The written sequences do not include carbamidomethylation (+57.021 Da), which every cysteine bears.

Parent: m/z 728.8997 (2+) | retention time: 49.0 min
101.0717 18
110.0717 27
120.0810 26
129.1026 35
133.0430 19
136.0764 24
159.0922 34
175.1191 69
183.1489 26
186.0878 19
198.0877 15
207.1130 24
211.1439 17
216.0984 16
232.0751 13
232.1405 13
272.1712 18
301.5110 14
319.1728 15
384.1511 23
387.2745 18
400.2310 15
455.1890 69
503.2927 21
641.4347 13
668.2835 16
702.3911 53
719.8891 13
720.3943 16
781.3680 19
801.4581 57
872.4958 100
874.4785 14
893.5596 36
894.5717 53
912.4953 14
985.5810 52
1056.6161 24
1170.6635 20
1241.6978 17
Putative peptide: QSANALAVAQALSGR (near certain, 99%)
Modified residues: none | Elemental formula: C60H105N21O21 | Monoisotopic mass: 1455.7794 Da | Precursor error: +3.7 ppm | Measured neutral mass: 1455.785 Da | Residues whose order the peaks leave open: Q1-S2, A9-Q10, A11-L12
Assigned peaks:
mz,ion
101.07,a1
175.12,y1
186.09,internal-AN
198.09,b2-H2O
216.10,b2
232.14,y2
319.17,y3
384.15,b4-NH3
455.19,b5-NH3
503.29,y5
702.39,y7
719.89,parent-H2O 2+
720.39,parent-H2O 2+ M+1
801.46,y8
872.50,y9
985.58,y10
1056.62,y11
1170.66,y12
1241.70,y13

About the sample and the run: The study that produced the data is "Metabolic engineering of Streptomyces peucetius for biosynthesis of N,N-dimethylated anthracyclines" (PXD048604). Sample species: Streptomyces peucetius subsp. caesius. The sample was digested using trypsin. Mass spectrometer Q Exactive HF, fragmentation HCD.